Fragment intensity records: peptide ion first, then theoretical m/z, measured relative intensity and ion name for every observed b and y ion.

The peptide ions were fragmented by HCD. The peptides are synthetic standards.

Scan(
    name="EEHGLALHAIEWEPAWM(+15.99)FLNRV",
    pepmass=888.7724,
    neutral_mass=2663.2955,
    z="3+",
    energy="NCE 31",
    masses=np.array([1149.587, 575.297, 600.804, 479.741, 758.365, 444.222, 750.378, 648.383, 981.497, 693.844, 795.418, 958.474, 1200.601, 1071.558, 637.294, 1278.630, 536.283, 396.151, 1052.535, 1515.723, 887.437, 388.230, 1464.709, 501.314, 1386.680, 566.257, 491.252, 842.410, 806.891, 453.173, 274.187, 1135.083, 259.092, 398.213]),
    heights=np.array([999, 753, 731, 623, 482, 430, 307, 272, 268, 265, 258, 210, 202, 192, 165, 157, 156, 155, 150, 149, 142, 128, 102, 98, 96, 90, 89, 75, 57, 33, 33, 32, 19, 18]),
    ion=["y9", "y9^2+", "b11^2+", "b9^2+", "b13^2+", "b8^2+", "b7", "y5", "y7", "b12^2+", "y6", "b9", "b11", "b10", "b6", "y10", "b10^2+", "b3", "y8", "b13", "b8", "y3", "y11", "y4", "b12", "b5", "y7^2+", "b15^2+", "b14^2+", "b4", "y2", "y19^2+", "b2", "y6^2+"]
)

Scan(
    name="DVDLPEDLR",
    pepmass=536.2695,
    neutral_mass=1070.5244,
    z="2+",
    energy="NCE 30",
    masses=np.array([629.325, 330.130, 857.436, 215.103, 288.203, 742.409, 315.166, 175.119, 443.214, 403.230, 371.708, 532.273]),
    heights=np.array([999, 705, 506, 320, 244, 171, 132, 58, 38, 35, 27, 21]),
    ion=["y5", "b3", "y7", "b2", "y2", "y6", "y5^2+", "y1", "b4", "y3", "y6^2+", "y4"]
)

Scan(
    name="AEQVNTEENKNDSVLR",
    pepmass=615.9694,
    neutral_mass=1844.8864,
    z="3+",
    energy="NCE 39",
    masses=np.array([703.373, 474.303, 201.087, 175.119, 589.330, 945.511, 1074.554, 831.468, 329.146, 1203.596, 709.847, 652.826, 288.203, 1418.687, 1304.644, 387.271, 759.381, 602.302, 473.259, 416.238, 537.781, 428.214, 823.411, 1517.755]),
    heights=np.array([999, 972, 633, 527, 503, 489, 454, 364, 331, 252, 230, 224, 211, 166, 159, 141, 125, 119, 95, 85, 66, 31, 13, 11]),
    ion=["y6", "y4", "b2", "y1", "y5", "y8", "y9", "y7", "b3", "y10", "y12^2+", "y11^2+", "y2", "y12", "y11", "y3", "y13^2+", "y10^2+", "y8^2+", "y7^2+", "y9^2+", "b4", "y14^2+", "y13"]
)

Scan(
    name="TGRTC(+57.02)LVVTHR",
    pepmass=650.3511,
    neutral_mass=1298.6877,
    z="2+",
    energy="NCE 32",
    masses=np.array([175.119, 1125.583, 985.525, 988.524, 512.294, 413.226, 611.362, 724.446, 788.408, 312.178, 887.477, 315.178, 884.477, 571.317, 563.295, 416.225]),
    heights=np.array([999, 413, 294, 251, 221, 194, 170, 145, 128, 120, 115, 100, 99, 98, 96, 68]),
    ion=["y1", "b10", "y8", "b9", "y4", "y3", "y5", "y6", "b7", "y2", "b8", "b3", "y7", "y9^2+", "b10^2+", "b4"]
)

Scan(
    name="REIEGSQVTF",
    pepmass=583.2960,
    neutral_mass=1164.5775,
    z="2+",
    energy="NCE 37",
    masses=np.array([800.390, 267.134, 166.086, 672.331, 899.458, 585.299, 528.278, 399.235, 1000.506, 500.757, 336.669, 286.151, 293.153, 450.233]),
    heights=np.array([999, 406, 349, 265, 254, 216, 190, 82, 49, 41, 37, 35, 19, 13]),
    ion=["b7", "y2", "y1", "b6", "b8", "b5", "b4", "b3", "b9", "b9^2+", "b6^2+", "b2", "b5^2+", "b8^2+"]
)

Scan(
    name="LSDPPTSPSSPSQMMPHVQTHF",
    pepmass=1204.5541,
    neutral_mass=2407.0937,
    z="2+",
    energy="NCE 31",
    masses=np.array([1046.983, 865.432, 1710.773, 698.336, 1439.656, 303.145, 631.320, 998.456, 510.256, 532.251, 855.890, 996.472, 1797.805, 611.304, 1526.688, 969.452, 1127.512, 404.193, 316.150, 899.406, 1104.496, 1613.720, 1898.852, 1995.905, 1255.571, 1342.603, 413.203, 882.420, 1412.636, 201.123]),
    heights=np.array([999, 315, 239, 237, 135, 78, 70, 66, 62, 57, 54, 53, 44, 43, 41, 41, 38, 36, 34, 26, 25, 23, 23, 23, 21, 21, 18, 16, 16, 14]),
    ion=["y19^2+", "y7", "y15", "b7", "y12", "y2", "y5", "y18^2+", "b5", "y4", "y15^2+", "y8", "y16", "b6", "y13", "b10", "y9", "y3", "b3", "y16^2+", "y20^2+", "y14", "y17", "y18", "y10", "y11", "b4", "b9", "b14", "b2"]
)

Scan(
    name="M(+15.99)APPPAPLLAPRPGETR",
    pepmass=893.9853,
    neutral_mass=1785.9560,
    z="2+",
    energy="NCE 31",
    masses=np.array([784.949, 276.167, 736.423, 175.119, 559.283, 687.896, 1374.785, 1471.838, 820.468, 1206.695, 603.851, 316.133, 219.080, 1511.804, 812.437, 883.474, 1277.732, 1612.852, 1568.891]),
    heights=np.array([999, 239, 198, 143, 72, 62, 59, 58, 45, 43, 39, 34, 34, 31, 28, 21, 20, 18, 15]),
    ion=["y15^2+", "y2", "y14^2+", "y1", "y5", "y13^2+", "y13", "y14", "y16^2+", "y11", "y11^2+", "b3", "b2", "b15", "y7", "y8", "y12", "b16", "y15"]
)

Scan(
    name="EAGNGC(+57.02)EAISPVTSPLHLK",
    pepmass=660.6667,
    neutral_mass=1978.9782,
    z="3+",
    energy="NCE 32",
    masses=np.array([795.472, 991.594, 496.300, 1078.625, 607.393, 694.425, 894.541, 539.816, 789.283, 397.256, 147.113, 201.087, 260.197, 718.246, 1191.710, 902.367, 589.203, 1262.747, 989.399, 304.200, 258.108, 347.716, 804.924, 776.414, 890.457]),
    heights=np.array([999, 932, 594, 555, 484, 335, 301, 266, 209, 206, 183, 124, 122, 112, 107, 61, 55, 53, 51, 48, 46, 40, 34, 27, 26]),
    ion=["y7", "y9", "y9^2+", "y10", "y5", "y6", "y8", "y10^2+", "b8", "y3", "y1", "b2", "y2", "b7", "y11", "b9", "b6", "y12", "b10", "y5^2+", "b3", "y6^2+", "y15^2+", "y14^2+", "y17^2+"]
)

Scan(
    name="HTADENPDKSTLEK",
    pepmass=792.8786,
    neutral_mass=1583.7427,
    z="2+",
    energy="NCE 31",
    masses=np.array([239.114, 1346.643, 917.494, 668.263, 1447.691, 425.178, 724.349, 276.155, 880.343, 577.319, 1031.537, 1160.579, 147.113, 389.239, 554.221, 705.414]),
    heights=np.array([999, 775, 448, 427, 353, 349, 306, 244, 227, 218, 207, 189, 187, 187, 178, 170]),
    ion=["b2", "y12", "y8", "b6", "y13", "b4", "y13^2+", "y2", "b8", "y5", "y9", "y10", "y1", "y3", "b5", "y6"]
)